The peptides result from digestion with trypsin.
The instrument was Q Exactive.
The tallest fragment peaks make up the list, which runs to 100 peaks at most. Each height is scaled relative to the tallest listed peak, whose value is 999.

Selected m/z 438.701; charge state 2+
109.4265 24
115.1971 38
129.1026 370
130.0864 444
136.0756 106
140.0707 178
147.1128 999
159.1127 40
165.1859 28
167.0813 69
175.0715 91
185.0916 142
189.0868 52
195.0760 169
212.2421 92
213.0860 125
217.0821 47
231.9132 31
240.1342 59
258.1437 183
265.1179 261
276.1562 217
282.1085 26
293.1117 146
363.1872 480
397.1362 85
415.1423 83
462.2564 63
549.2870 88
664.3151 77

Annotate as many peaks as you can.
y1-H2O 129.10, y1-NH3 130.09, y1 147.11, a2 185.09, TD-CO internal 189.09, b2-H2O 195.08, b2 213.09, TD internal 217.08, y2-H2O 258.14, y2 276.16, y3 363.19, b4-H2O 397.14, b4 415.14, y4 462.26, y5 549.29, y6 664.32

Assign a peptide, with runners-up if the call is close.
[-17.0265]-QTDSVSEK - 0.99

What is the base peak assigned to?
m/z 147.1128 is identified as y1, representing the last residue (K), charge 1+.

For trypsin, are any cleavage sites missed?
Missed sites: 0.